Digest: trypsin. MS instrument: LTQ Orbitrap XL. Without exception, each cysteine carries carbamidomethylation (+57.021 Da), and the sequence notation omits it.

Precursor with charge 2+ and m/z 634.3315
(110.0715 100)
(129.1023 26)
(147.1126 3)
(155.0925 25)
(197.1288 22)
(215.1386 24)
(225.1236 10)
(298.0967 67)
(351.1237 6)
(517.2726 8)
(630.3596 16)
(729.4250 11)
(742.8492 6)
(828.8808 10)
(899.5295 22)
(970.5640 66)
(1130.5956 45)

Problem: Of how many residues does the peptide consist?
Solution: Number of residues: 12.

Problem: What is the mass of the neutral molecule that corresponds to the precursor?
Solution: A neutral mass of 1266.648 Da follows from (m/z − 1.00728) × 2.

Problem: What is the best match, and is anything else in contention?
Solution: HCAGLVLGSPTR, 99%

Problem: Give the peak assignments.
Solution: 110.0715 = Imm-H; 298.0967 = b2+; 351.1237 = b3-H2O+; 517.2726 = y5+; 630.3596 = y6+; 729.4250 = y7+; 899.5295 = y9+; 970.5640 = y10+; 1130.5956 = y11+